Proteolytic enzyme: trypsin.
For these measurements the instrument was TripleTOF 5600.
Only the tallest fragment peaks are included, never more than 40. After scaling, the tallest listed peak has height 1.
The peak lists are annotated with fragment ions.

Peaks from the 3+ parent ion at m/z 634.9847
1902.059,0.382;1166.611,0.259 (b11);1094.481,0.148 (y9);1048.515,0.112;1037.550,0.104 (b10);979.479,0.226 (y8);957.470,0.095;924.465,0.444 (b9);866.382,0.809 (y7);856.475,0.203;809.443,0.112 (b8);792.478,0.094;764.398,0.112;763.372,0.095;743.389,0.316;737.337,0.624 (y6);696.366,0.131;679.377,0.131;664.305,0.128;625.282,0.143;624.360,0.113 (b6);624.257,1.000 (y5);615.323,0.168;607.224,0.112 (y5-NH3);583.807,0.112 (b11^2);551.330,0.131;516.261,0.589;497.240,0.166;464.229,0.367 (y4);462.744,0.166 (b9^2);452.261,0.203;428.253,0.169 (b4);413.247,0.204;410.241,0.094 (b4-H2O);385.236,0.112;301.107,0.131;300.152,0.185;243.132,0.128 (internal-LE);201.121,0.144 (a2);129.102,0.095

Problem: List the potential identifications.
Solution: VEKAPVGQDLEIC(cam)GTMR
Probability correct: 99%

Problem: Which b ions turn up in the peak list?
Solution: b4, b6, b8, b9, b10 and b11.

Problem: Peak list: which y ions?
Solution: y4, y5, y6, y7, y8 and y9.

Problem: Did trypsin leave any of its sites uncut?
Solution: 1; cleavage was missed after K3.